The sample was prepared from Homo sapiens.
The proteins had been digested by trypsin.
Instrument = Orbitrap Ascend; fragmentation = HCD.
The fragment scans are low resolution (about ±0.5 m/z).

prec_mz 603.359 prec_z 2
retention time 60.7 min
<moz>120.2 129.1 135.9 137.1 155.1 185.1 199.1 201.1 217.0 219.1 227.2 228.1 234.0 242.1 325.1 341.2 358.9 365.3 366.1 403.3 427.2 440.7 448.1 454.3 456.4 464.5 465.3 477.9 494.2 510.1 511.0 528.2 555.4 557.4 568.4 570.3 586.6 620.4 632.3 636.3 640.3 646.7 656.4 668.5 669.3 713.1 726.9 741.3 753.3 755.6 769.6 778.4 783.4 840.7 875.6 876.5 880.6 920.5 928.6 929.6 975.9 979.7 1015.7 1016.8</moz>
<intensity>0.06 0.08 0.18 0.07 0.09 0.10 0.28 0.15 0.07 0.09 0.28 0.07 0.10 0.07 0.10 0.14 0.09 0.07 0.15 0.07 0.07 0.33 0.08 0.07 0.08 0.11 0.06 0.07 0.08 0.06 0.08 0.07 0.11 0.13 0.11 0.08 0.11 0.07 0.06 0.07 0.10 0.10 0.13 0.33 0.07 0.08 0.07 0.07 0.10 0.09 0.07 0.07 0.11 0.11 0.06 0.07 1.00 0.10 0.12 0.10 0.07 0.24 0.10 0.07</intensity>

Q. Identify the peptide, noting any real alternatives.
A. {"LLVPDIQEIR[Label:13C(6)15N(4)]": "99%"}

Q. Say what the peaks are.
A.
y7+ 880.6
y7++ 440.7
y5+ 668.5
b2+ 227.2
y8+ 979.7
y6+ 783.4
y4+ 555.4
y1+ 185.1
y3+ 427.2
y5+ isotope 669.3

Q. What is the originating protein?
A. Kinesin-like protein KIF1A (KIF1A, Q12756), residues 1562 to 1571.

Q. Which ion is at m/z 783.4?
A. m/z 783.4: y6+, the last 6 residues (DIQEIR), charge 1+.